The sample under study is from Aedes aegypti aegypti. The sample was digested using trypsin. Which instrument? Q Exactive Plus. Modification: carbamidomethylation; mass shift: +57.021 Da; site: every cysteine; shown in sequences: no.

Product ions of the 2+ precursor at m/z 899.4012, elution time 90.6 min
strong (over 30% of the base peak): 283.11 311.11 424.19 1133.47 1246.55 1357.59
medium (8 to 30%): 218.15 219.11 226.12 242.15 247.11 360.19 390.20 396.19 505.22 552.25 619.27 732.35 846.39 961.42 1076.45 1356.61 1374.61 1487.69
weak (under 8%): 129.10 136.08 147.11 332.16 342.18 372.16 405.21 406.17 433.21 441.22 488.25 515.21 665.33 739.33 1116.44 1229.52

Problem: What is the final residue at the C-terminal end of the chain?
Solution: Lysine, K.

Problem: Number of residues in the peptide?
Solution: Peptide length = 16 residues.

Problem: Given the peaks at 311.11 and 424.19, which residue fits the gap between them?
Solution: A difference of 113.08 is observed; it matches leucine or isoleucine (L/I), residue mass 113.08.

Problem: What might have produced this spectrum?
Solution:
#1 M(+15.99)YIQLGDDNLNDGDAK - confident, 99%

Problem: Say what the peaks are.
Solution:
y1-H2O+	129.10
imm. Y	136.08
y1+	147.11
y2+	218.15
int IQ	242.15
b2-CH4SO+	247.11
a2+	283.11
b2+	311.11
b3-CH4SO+	360.19
y4+	390.20
a3+	396.19
int YIQ	405.21
b3-H2O+	406.17
b3+	424.19
b4-CH4SO+	488.25
y5+	505.22
b4+	552.25
y6+	619.27
b5+	665.33
y7+	732.35
y8+	846.39
y9+	961.42
y10+	1076.45
y11-NH3+	1116.44
y11+	1133.47
y12-NH3+	1229.52
y12+	1246.55
y13-H2O+	1356.61
y13-NH3+	1357.59
y13+	1374.61
y14+	1487.69

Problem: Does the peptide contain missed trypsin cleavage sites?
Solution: None were missed.

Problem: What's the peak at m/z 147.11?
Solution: The peak at m/z 147.11 comes from y1+, that is, the last residue (K), charge 1+.

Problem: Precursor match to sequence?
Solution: Calc. m/z 899.4016, error -0.5 ppm.

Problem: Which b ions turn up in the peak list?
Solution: b2, b3, b4 and b5.